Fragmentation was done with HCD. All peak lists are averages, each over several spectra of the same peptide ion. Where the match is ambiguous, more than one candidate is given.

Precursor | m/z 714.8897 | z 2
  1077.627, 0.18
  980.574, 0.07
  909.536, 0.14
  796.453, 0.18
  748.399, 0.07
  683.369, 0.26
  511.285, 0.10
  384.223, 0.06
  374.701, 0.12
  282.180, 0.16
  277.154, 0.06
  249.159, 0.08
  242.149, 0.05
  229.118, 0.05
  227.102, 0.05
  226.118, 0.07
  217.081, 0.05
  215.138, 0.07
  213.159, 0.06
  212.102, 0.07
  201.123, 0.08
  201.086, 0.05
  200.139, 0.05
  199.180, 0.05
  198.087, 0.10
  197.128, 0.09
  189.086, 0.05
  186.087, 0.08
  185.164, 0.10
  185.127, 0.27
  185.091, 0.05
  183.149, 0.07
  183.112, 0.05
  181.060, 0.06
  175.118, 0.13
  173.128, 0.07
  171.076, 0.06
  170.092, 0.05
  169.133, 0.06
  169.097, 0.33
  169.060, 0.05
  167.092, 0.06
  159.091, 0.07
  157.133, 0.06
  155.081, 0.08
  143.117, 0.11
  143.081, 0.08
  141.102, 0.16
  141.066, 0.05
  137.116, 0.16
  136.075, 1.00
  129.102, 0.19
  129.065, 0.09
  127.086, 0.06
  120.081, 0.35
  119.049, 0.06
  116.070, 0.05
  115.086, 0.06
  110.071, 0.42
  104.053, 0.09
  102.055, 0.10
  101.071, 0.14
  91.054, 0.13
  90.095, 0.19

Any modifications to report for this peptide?
Yes. To report: a heavy SILAC label on R13.

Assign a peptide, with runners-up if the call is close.
STYPALLGLEQAR[+10.0083] - secure

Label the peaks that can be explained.
imm(Y): 136.075
y1: 185.127
y6: 683.369
y10: 1077.627
y7: 796.453
internal PAL: 282.180
y8: 909.536
imm(Q): 101.071
imm(E): 102.055
y9: 980.574
y3: 384.223
b2-H2O: 171.076
b2: 189.086

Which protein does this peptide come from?
Farnesyl diphosphate synthase (ispA, P22939), residues 248 to 260.